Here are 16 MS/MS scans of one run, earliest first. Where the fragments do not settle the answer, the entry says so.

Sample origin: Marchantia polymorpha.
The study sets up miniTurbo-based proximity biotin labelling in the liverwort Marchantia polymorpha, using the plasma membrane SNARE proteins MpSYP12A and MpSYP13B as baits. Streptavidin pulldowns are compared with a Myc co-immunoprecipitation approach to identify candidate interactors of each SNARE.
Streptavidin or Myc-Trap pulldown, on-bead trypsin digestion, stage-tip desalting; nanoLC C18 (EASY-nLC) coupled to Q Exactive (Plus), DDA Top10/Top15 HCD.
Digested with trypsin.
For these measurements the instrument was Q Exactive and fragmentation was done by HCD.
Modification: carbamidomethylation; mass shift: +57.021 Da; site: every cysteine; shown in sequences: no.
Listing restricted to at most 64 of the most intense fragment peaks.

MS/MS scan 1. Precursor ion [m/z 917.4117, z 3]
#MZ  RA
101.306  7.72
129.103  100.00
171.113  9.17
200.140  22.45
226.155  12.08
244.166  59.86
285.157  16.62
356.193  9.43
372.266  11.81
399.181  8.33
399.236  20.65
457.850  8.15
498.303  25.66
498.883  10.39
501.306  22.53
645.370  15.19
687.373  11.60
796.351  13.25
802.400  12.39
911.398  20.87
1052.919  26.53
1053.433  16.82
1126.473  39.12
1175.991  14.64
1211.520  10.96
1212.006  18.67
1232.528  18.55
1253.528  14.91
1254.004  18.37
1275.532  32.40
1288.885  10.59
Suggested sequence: AKGAAVFGGGGGGGDDKDGEDEDADEKPK isolated at M+1
Match confidence: very likely, 90%
Interpreted peaks:
  129.10 y1-H2O
  171.11 AV internal
  200.14 b2
  226.16 y2-H2O
  244.17 y2
  372.27 y3
  399.24 b5
  498.30 b6
  501.31 y4
  645.37 b7
  687.37 y6
  802.40 y7
  911.40 prec-NH3³⁺
  1052.92 y22²⁺
  1126.47 y23²⁺
  1175.99 y24²⁺
  1211.52 y25²⁺
  1232.53 y11
  1253.53 b27²⁺
  1275.53 y27²⁺

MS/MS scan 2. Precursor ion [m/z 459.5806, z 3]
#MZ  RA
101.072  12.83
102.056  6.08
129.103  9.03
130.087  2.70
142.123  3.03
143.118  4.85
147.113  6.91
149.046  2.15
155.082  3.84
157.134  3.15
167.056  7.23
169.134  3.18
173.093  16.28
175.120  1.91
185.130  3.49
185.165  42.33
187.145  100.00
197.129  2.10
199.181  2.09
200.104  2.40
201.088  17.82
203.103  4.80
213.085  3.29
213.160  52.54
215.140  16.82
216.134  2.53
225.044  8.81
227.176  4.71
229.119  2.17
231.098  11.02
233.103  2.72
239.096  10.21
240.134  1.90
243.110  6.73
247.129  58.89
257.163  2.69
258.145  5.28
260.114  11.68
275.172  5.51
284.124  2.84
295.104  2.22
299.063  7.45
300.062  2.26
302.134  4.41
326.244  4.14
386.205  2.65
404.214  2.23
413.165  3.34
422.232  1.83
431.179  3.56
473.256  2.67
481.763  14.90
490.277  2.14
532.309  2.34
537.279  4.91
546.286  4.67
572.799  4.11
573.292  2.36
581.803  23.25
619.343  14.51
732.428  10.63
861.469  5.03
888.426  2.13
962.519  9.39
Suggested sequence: TLAETEISKEQK
Match confidence: near certain, 99%
Interpreted peaks:
  101.07 imm Q
  102.06 imm E
  129.10 y1-H2O
  130.09 y1-NH3
  147.11 y1
  157.13 LA-CO internal
  173.09 AE-CO internal
  185.13 LA internal
  187.15 a2
  197.13 b2-H2O
  201.09 AE internal
  203.10 ET-CO internal
  213.09 ET-H2O internal
  215.14 b2
  216.13 SK internal
  231.10 ET internal
  257.16 y2-H2O
  258.15 y2-NH3
  275.17 y2
  284.12 AET-H2O internal
  302.13 AET internal
  386.21 y3-H2O
  404.21 y3
  422.23 y7-H2O²⁺
  431.18 AETE internal
  481.76 y8²⁺
  532.31 y4
  537.28 y9-H2O²⁺
  546.29 y9²⁺
  572.80 y10-H2O²⁺
  573.29 y10-NH3²⁺
  581.80 y10²⁺
  619.34 y5
  732.43 y6
  861.47 y7
  962.52 y8

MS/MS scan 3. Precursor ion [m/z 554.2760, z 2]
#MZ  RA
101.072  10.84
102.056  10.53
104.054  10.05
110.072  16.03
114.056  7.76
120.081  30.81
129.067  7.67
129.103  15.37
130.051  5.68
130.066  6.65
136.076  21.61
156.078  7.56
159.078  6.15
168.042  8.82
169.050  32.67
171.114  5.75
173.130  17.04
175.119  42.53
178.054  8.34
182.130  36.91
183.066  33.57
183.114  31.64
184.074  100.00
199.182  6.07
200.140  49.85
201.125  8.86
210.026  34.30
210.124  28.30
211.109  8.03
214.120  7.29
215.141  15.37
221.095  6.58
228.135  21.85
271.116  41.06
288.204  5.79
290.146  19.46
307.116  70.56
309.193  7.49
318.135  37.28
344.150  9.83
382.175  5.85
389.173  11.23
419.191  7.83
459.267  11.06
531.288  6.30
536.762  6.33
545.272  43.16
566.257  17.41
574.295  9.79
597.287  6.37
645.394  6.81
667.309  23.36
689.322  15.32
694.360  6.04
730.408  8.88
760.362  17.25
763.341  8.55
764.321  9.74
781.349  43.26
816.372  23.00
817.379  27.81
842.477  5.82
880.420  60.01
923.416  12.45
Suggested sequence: QVVNTFEDR
Match confidence: near certain, 99%
Interpreted peaks:
  101.07 a1
  102.06 imm E
  120.08 imm F
  175.12 y1
  200.14 a2
  210.12 b2-H2O
  211.11 b2-NH3
  228.14 b2
  290.15 y2
  309.19 b3-H2O
  382.18 y6-H2O²⁺
  419.19 y3
  545.27 prec-H2O²⁺
  566.26 y4
  667.31 y5
  763.34 y6-H2O
  764.32 y6-NH3
  781.35 y6
  880.42 y7

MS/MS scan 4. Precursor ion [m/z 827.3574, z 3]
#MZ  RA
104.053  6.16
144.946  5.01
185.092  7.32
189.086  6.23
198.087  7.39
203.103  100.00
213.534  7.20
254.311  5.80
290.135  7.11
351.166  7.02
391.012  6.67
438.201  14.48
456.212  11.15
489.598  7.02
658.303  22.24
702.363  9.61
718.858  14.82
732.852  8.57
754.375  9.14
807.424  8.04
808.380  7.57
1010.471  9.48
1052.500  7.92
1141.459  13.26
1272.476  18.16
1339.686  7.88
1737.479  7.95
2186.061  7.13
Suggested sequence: SSDGNAHSAEGGAMPTPPSAPPSSSPS
Match confidence: toss-up, 60%
Competing matches: anything else (toss-up, 40%)
Interpreted peaks:
  104.05 imm M
  185.09 y2-H2O
  203.10 y2
  290.14 y3
  456.21 PPSSS internal
  658.30 y7
  1010.47 y11
  1141.46 b13
  1272.48 b14

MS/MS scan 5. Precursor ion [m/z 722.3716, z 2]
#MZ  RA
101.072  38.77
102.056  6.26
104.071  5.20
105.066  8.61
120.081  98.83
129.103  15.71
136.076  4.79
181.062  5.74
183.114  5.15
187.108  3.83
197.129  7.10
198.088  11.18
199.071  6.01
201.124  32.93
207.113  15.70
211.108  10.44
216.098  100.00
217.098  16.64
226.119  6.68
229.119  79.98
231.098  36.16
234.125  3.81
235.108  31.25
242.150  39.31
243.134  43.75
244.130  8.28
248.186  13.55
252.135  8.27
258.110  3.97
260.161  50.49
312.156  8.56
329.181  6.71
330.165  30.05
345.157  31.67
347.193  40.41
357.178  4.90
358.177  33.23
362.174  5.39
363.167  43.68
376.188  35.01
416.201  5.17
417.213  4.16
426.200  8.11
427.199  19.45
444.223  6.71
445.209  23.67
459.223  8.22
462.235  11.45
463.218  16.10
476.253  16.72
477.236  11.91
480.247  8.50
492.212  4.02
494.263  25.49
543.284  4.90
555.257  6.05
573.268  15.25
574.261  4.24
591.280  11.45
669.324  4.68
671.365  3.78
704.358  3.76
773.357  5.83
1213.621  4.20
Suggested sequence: none found

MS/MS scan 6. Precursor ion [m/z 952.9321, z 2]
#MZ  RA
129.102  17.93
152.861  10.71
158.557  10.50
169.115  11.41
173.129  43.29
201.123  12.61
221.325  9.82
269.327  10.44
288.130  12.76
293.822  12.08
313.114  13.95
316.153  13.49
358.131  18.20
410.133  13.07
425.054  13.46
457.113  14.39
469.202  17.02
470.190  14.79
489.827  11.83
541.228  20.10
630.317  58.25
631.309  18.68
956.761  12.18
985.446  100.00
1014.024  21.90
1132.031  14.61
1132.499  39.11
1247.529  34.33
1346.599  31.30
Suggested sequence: SIDNGAVDFPEEPDEAAK isolated at M+1
Match confidence: very likely, 85%
Competing matches: anything else (long shot, 15%)
Interpreted peaks:
  129.10 y1-H2O
  173.13 a2
  201.12 b2
  316.15 b3
  469.20 b5-H2O
  470.19 b5-NH3
  541.23 b6-NH3
  630.32 y6
  985.45 y9
  1132.50 y10
  1247.53 y11
  1346.60 y12

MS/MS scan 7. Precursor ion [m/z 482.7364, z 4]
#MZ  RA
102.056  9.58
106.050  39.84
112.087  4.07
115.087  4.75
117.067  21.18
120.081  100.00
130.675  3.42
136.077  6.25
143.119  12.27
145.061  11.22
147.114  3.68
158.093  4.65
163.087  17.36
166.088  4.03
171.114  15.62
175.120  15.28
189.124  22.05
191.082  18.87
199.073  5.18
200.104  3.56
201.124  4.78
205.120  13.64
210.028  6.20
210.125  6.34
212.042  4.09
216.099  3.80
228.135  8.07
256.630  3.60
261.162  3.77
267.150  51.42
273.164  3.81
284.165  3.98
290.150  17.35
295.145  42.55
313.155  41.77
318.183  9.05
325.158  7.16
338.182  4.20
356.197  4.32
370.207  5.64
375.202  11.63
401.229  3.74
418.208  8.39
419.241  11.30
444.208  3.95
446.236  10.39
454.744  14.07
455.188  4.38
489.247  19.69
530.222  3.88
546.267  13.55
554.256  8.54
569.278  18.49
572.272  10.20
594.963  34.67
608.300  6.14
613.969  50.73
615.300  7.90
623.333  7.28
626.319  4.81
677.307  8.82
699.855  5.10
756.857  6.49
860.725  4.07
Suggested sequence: SGGGRDFINDREGFPFR isolated at M+1
Match confidence: near certain, 99%
Interpreted peaks:
  102.06 imm E
  112.09 imm R-NH3
  117.07 a2
  120.08 imm F
  145.06 b2
  158.09 y1-NH3
  175.12 y1
  210.13 y3²⁺
  375.20 FIN internal
  401.23 y3-H2O
  419.24 y3
  444.21 b9-NH3²⁺
  454.74 y7²⁺
  569.28 y9²⁺
  594.96 y15³⁺
  613.97 y16³⁺
  623.33 y5
  677.31 b7

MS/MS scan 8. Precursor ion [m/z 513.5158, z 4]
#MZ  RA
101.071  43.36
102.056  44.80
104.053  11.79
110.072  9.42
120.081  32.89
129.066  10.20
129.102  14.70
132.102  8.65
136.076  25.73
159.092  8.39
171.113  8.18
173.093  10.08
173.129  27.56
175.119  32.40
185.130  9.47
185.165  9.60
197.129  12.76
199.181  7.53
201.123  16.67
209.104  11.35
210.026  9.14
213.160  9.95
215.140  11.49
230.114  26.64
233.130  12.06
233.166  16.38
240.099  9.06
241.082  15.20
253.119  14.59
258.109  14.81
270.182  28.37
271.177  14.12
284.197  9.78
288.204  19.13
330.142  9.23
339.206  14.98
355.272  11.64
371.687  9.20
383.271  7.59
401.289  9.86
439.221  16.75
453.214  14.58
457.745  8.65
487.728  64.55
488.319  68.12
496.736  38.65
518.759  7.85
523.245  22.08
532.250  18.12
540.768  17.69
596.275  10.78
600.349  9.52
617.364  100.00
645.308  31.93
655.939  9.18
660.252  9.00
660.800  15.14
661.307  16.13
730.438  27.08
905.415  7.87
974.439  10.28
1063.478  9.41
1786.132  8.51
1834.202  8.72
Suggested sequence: AHLHGEPYSAQEIESILR isolated at M+1
Match confidence: near certain, 99%
Interpreted peaks:
  101.07 imm Q
  102.06 imm E
  110.07 imm H
  136.08 imm Y
  173.13 SI-CO internal
  175.12 y1
  201.12 SI internal
  209.10 b2
  230.11 QE-CO internal
  240.10 QE-H2O internal
  258.11 QE internal
  271.18 y2-NH3
  288.20 y2
  371.69 b7²⁺
  401.29 y3
  453.21 b8²⁺
  487.73 b9-H2O²⁺
  488.32 y4
  496.74 b9²⁺
  523.25 b10-H2O²⁺
  532.25 b10²⁺
  596.28 b11²⁺
  617.36 y5
  645.31 b6
  660.80 b12²⁺
  661.31 b12²⁺ 13C
  730.44 y6
  905.42 b8
  974.44 b9-H2O
  1063.48 b10

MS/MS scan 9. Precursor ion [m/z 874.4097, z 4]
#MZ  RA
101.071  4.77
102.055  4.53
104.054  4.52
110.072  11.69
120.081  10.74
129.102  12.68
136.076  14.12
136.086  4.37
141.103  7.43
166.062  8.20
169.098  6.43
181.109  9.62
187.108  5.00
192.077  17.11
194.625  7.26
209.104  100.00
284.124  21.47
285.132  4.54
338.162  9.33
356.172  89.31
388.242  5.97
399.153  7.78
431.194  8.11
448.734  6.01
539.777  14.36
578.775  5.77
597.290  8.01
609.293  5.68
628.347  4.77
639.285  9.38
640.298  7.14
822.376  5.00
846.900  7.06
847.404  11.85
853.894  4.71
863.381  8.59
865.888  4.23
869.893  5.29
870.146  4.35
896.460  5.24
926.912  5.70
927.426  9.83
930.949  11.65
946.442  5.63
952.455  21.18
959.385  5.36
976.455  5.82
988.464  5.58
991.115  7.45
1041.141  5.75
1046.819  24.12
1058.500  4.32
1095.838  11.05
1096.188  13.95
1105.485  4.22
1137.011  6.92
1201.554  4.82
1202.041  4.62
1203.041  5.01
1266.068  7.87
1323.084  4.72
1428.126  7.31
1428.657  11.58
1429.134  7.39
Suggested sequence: AHFPADPLDQEGTYVKESEADDSFMLPDRGR isolated at M+1
Match confidence: very likely, 85%
Competing matches: anything else (long shot, 15%)
Interpreted peaks:
  101.07 imm Q
  102.06 imm E
  104.05 imm M
  110.07 imm H
  120.08 imm F
  136.08 imm Y
  141.10 PA-CO internal
  169.10 PA internal
  181.11 a2
  194.63 y3²⁺
  209.10 b2
  284.12 PAD internal
  338.16 b3-H2O
  356.17 b3
  388.24 y3
  431.19 FPAD internal
  539.78 y9²⁺
  597.29 y10²⁺
  639.29 b6
  640.30 PLDQEG internal
  869.89 prec-NH3⁴⁺
  870.15 prec-NH3⁴⁺ 13C
  926.91 y16²⁺
  946.44 b9-H2O
  952.46 y25³⁺
  976.46 y17²⁺
  1046.82 y28³⁺
  1095.84 y29³⁺
  1137.01 y20²⁺
  1201.55 y21²⁺
  1323.08 y23²⁺

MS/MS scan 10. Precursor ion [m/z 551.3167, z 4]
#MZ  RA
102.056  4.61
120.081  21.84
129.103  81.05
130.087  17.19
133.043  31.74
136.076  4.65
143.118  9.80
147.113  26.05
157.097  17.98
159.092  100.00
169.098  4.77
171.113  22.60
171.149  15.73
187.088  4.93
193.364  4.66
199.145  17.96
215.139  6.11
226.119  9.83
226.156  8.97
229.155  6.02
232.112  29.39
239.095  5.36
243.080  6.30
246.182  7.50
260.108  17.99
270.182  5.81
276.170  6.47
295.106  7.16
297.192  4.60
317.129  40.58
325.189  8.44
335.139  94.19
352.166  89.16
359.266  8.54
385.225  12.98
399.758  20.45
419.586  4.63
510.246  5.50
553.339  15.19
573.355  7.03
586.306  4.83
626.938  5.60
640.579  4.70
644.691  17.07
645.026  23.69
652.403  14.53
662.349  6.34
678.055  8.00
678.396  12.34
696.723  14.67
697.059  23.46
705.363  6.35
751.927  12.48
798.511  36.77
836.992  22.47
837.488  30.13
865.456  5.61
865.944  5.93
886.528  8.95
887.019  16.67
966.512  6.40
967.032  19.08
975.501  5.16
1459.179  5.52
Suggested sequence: IGVCVGIFKTDNVPKVDIVK isolated at M+1
Match confidence: near certain, 99%
Interpreted peaks:
  120.08 imm F
  129.10 y1-H2O
  130.09 y1-NH3
  133.04 imm C(cam)
  143.12 a2
  147.11 y1
  171.11 b2
  229.16 y2-NH3
  246.18 y2
  270.18 b3
  317.13 GVC internal
  359.27 y3
  399.76 y7²⁺
  553.34 PKVDI internal
  573.36 y5
  586.31 b6
  644.69 y17³⁺
  645.03 y17³⁺ 13C
  652.40 PKVDIV internal
  678.40 y12²⁺
  696.72 y19³⁺
  697.06 y19³⁺ 13C
  751.93 y13²⁺
  798.51 y7
  836.99 y15²⁺
  837.49 y15²⁺ 13C
  886.53 y16²⁺

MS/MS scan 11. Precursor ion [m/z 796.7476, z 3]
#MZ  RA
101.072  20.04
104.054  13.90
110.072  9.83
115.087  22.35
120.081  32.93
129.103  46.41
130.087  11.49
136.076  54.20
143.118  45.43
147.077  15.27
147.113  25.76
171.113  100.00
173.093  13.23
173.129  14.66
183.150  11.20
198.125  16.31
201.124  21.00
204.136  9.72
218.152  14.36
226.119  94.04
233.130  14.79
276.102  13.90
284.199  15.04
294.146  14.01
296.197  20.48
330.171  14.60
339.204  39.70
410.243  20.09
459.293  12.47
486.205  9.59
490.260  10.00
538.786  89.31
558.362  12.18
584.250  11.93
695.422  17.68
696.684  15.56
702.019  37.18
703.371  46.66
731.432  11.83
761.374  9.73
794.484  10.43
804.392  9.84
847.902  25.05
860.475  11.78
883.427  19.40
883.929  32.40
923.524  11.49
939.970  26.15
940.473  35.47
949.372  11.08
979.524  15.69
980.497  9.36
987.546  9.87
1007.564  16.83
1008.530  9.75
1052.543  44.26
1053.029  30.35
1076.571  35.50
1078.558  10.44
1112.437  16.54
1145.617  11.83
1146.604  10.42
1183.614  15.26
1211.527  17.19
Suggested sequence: AVLPQLASSSSYMEEVHVQLAK isolated at M+1
Match confidence: very likely, 95%
Interpreted peaks:
  101.07 imm Q
  104.05 imm M
  110.07 imm H
  129.10 y1-H2O
  130.09 y1-NH3
  136.08 imm Y
  143.12 a2
  147.11 y1
  171.11 b2
  201.12 y2-NH3
  218.15 y2
  284.20 b3
  339.20 LPQ internal
  410.24 PQLA internal
  459.29 y4
  558.36 y5
  695.42 y6
  702.02 y19³⁺
  794.48 y7
  804.39 y14²⁺
  847.90 y15²⁺
  883.43 y16²⁺
  883.93 y16²⁺ 13C
  923.52 y8
  939.97 y17²⁺
  940.47 y17²⁺ 13C
  1183.61 y10

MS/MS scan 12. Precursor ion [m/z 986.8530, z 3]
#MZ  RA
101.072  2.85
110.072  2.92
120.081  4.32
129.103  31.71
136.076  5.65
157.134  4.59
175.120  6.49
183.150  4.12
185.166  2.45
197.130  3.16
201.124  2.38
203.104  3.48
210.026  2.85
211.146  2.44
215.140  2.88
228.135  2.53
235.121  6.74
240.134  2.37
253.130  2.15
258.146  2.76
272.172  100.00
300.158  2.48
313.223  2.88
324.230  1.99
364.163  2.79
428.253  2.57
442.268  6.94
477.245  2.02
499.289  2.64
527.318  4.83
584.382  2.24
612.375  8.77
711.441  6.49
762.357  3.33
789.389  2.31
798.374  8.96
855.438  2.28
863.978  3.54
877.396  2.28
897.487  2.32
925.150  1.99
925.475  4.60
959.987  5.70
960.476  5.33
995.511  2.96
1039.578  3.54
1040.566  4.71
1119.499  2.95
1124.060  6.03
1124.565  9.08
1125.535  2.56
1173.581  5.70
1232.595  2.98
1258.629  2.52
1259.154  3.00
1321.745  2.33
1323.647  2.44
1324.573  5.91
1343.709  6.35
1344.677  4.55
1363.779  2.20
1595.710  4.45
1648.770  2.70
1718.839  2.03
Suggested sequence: ALKEGIVGEAAPILPHEILEDNNFDPR isolated at M+1
Match confidence: near certain, 99%
Interpreted peaks:
  110.07 imm H
  120.08 imm F
  157.13 a2
  175.12 y1
  183.15 PI-CO internal
  211.15 PI internal
  235.12 PH internal
  240.13 AAP internal
  258.15 KE internal
  272.17 y2
  300.16 EGI internal
  313.22 b3
  324.23 PIL internal
  364.16 PHE internal
  428.25 LKEG internal
  442.27 b4
  477.25 LPHE internal
  499.29 b5
  584.38 a6
  612.38 b6
  711.44 b7
  762.36 y6
  798.37 y13²⁺
  877.40 y7
  925.15 y25³⁺
  959.99 y16²⁺
  995.51 y17²⁺
  1039.58 b11
  1119.50 y9
  1124.06 y20²⁺
  1124.57 y20²⁺ 13C
  1173.58 y21²⁺
  1232.60 y10
  1258.63 y23²⁺
  1343.71 b25²⁺

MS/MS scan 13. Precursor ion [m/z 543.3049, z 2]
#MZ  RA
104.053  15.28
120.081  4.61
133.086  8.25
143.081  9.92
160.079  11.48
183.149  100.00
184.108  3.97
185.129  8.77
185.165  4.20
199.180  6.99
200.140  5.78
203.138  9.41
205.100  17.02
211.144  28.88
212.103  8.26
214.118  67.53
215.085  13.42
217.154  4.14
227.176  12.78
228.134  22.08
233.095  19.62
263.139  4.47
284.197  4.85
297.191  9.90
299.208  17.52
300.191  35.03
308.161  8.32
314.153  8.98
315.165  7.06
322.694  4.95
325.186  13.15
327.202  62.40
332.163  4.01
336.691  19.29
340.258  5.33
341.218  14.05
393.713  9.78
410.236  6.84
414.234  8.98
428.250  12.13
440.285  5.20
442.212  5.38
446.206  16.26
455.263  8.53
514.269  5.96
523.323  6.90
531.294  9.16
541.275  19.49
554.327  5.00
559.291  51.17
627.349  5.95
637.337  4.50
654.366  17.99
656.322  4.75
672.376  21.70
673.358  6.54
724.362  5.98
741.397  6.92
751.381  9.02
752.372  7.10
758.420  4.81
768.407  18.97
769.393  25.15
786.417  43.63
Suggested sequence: MTVNLINPIA
Match confidence: near certain, 99%
Interpreted peaks:
  104.05 imm M
  185.13 y2-H2O
  203.14 y2
  205.10 a2
  215.09 b2-H2O
  233.10 b2
  300.19 y3
  314.15 b3-H2O
  315.17 TVN internal
  325.19 INP internal
  327.20 VNL internal
  332.16 b3
  341.22 NLI internal
  414.23 y4
  428.25 TVNL internal
  440.29 VNLI internal
  446.21 b4
  455.26 NLIN internal
  531.29 a5
  541.28 b5-H2O
  559.29 b5
  654.37 b6-H2O
  672.38 b6
  758.42 a7
  768.41 b7-H2O
  769.39 b7-NH3
  786.42 b7

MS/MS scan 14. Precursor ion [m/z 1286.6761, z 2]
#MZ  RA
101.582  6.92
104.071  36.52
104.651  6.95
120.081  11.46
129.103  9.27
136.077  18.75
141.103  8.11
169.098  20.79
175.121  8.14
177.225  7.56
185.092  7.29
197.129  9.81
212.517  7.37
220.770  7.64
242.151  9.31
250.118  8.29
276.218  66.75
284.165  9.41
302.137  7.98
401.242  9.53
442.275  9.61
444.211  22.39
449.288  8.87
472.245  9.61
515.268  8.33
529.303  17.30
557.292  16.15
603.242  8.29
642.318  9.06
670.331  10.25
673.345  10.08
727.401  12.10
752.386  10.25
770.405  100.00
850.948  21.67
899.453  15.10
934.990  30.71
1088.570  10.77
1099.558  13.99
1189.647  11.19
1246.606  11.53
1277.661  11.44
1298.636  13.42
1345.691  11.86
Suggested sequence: ALDSGIVAQAALDVFTVEPPAKDDK isolated at M+2
Match confidence: very likely, 90%
Interpreted peaks:
  120.08 imm F
  129.10 y1-H2O
  444.21 b5
  557.29 b6
  673.35 y6
  727.40 b8
  752.39 y7-H2O
  770.41 y7
  899.45 y8
  1088.57 b22-H2O²⁺
  1099.56 y10
  1345.69 y12

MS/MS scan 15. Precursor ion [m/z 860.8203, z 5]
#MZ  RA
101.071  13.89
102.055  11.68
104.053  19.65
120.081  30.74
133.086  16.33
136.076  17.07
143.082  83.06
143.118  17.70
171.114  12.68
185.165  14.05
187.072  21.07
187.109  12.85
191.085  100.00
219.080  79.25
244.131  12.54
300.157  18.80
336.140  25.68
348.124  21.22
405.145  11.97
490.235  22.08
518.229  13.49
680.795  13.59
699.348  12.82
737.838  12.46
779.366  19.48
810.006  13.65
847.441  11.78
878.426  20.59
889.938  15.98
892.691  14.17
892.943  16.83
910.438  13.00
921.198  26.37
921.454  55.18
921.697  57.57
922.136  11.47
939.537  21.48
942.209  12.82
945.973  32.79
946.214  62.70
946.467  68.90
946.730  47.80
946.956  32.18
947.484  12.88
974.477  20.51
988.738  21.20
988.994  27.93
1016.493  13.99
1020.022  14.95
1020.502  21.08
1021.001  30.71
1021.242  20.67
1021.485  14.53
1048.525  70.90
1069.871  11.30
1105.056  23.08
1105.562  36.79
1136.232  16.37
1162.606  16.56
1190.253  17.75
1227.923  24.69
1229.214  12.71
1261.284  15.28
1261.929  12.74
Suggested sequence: SMEGLVDCSNSLRPDSEVLLGFISHLEEHKEVEAGNTAK isolated at M+2
Match confidence: likely, 70%
Competing matches: SMEGLVDCSN[+0.9840]SLRPDSEVLLGFISHLEEHKEVEAGNTAK isolated at M+1 (long shot, 20%)
Interpreted peaks under the best match:
  102.06 imm E
  104.05 imm M
  120.08 imm F
  191.09 a2
  219.08 b2
  300.16 EGL internal
  348.12 b3
  405.15 b4
  490.24 a5
  518.23 b5
  699.35 y19³⁺
  889.94 y16²⁺
  946.47 y17²⁺
  1020.02 y18²⁺
  1048.53 y19²⁺
  1105.06 y20²⁺
  1105.56 y20²⁺ 13C
  1136.23 y31³⁺
  1227.92 y33³⁺

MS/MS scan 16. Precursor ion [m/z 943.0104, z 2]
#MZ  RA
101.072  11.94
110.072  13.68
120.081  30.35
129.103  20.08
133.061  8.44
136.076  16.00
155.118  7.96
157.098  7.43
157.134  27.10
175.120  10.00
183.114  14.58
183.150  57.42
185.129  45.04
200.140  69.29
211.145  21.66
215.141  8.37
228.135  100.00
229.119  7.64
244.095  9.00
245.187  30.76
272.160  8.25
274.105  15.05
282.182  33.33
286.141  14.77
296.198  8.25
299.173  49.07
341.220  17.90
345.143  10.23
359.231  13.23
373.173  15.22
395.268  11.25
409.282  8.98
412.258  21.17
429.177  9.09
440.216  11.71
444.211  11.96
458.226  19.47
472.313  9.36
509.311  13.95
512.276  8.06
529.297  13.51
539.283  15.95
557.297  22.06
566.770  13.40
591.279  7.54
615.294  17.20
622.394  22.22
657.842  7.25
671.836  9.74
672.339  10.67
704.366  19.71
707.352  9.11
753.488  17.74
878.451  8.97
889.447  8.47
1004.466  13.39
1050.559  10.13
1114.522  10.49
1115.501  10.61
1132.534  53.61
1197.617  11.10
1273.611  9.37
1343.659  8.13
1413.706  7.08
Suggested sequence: LASGEVFGQDQPIALNLL
Match confidence: near certain, 99%
Interpreted peaks:
  101.07 imm Q
  120.08 imm F
  157.13 a2
  185.13 b2
  245.19 y2
  272.16 b3
  274.11 SGE internal
  282.18 PIA internal
  286.14 GEV internal
  299.17 ALN internal
  341.22 y3-H2O
  345.14 ASGE internal
  359.23 y3
  373.17 SGEV internal
  395.27 PIAL internal
  412.26 IALN internal
  429.18 GQDQ internal
  440.22 b5-H2O
  458.23 b5
  472.31 y4
  509.31 PIALN internal
  529.30 a6
  539.28 b6-H2O
  557.30 b6
  622.39 PIALNL internal
  704.37 b7
  753.49 y7
  889.45 b9
  1004.47 b10
  1114.52 b11-H2O
  1115.50 b11-NH3
  1132.53 b11
  1413.71 b14